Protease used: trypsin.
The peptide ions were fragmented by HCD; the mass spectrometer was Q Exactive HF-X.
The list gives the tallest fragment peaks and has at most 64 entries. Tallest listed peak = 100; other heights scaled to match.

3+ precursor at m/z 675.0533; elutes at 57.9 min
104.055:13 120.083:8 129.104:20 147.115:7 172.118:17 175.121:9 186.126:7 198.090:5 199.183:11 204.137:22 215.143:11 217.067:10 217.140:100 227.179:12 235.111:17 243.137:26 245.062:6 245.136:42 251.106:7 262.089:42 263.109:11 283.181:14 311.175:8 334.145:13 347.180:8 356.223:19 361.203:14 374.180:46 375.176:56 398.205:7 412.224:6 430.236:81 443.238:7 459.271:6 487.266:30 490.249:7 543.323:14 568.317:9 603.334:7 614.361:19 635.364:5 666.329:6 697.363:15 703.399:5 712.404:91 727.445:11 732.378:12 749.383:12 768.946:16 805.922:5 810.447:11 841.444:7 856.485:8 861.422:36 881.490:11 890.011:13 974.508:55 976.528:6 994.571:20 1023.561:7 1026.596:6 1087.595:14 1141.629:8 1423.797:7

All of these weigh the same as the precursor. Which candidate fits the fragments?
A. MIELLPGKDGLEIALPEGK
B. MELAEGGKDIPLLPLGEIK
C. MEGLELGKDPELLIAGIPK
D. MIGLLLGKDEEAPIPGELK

Select A (MIELLPGKDGLEIALPEGK).

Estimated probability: 99%
Matched peaks:
217.140,a2+
712.404,y14++
430.236,y4+
374.180,b3+
245.136,b2+
487.266,b4+
243.137,int. IE
204.137,y2+
129.104,y1-H2O+
614.361,y6+
356.223,int. IEL
768.946,y15++
283.181,int. PGK
543.323,y5+
104.055,imm. M
890.011,y17++
227.179,int. LL
199.183,int. LL-CO
215.143,int. IE-CO
727.445,y7+
881.490,y17-NH3++
568.317,int. PGKDGL
856.485,y8+
1141.629,y11+
147.115,y1+
1423.797,y14+
186.126,y2-H2O+
459.271,a4+
1026.596,y10+
412.224,y4-H2O+
635.364,y12++
703.399,y14-H2O++
Apparently also in the isolation window: M[Oxidation]NIIEELEWR [z=2] - y1+ 175.121, b2+ 262.089, y2+ 361.203, b3+ 375.176, y3+ 490.249, y4+ 603.334, y5+ 732.378, y6+ 861.422, y7+ 974.508, y8+ 1087.595